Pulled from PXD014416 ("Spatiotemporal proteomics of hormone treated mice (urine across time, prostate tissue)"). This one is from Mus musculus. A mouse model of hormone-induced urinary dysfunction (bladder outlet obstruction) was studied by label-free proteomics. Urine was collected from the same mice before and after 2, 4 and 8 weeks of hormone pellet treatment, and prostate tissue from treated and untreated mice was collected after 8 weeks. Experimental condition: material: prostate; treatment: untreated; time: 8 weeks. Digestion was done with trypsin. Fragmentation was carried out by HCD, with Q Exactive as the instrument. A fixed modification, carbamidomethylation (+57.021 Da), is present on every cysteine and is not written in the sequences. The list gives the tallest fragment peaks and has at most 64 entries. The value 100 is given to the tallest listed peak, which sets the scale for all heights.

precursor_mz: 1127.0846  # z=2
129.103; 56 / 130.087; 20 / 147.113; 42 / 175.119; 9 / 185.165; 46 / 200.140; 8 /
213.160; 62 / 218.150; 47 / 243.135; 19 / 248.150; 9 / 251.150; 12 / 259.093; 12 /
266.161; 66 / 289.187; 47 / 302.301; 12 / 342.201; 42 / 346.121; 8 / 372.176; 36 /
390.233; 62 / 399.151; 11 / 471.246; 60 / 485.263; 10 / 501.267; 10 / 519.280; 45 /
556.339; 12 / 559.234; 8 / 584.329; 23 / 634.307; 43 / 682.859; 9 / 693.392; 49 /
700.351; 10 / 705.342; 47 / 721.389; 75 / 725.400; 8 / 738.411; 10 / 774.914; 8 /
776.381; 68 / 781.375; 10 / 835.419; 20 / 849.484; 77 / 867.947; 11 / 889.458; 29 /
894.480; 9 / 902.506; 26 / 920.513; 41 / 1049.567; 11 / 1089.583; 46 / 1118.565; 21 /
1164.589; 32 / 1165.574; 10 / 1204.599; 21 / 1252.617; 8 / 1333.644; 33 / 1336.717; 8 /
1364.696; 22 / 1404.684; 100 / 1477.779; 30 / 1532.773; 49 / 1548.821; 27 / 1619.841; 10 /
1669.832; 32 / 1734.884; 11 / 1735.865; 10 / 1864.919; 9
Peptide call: VLEELHKAEDSLLAADETAAK (prob. 99%)
PTMs: none
Elemental formula: C97H161N25O36
Monoisotopic mass: 2252.1536 Da
Precursor error: +0.5 ppm
Backbone bonds with an ion: 18 of 20
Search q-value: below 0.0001
Organism: Mus musculus
Precursor neutral mass: 2252.155 Da
Fragment annotation: y1-H2O at 129.103; y1-NH3 at 130.087; y1 at 147.113; a2 at 185.165; y2-H2O at 200.140; b2 at 213.160; y2 at 218.150; int(LE) at 243.135; int(LH) at 251.150; int(EE) at 259.093; int(HK) at 266.161; y3 at 289.187; b3 at 342.201; int(DET) at 346.121; int(LEE) at 372.176; y4 at 390.233; b4 at 471.246; int(LEEL) at 485.263; y5-H2O at 501.267; y5 at 519.280; b5 at 584.329; y6 at 634.307; b12++ at 682.859; a6 at 693.392; y7 at 705.342; b6 at 721.389; b14++ at 774.914; y8 at 776.381; y16++ at 835.419; b7 at 849.484; b16++ at 867.947; y9 at 889.458; b8-H2O at 902.506; b8 at 920.513; b9 at 1049.567; y11 at 1089.583; precursor-NH3++ at 1118.565; b10 at 1164.589; y12 at 1204.599; y13 at 1333.644; a12 at 1336.717; b12 at 1364.696; y14 at 1404.684; b13 at 1477.779; y15 at 1532.773; b14 at 1548.821; b15 at 1619.841; y16 at 1669.832; b16 at 1734.884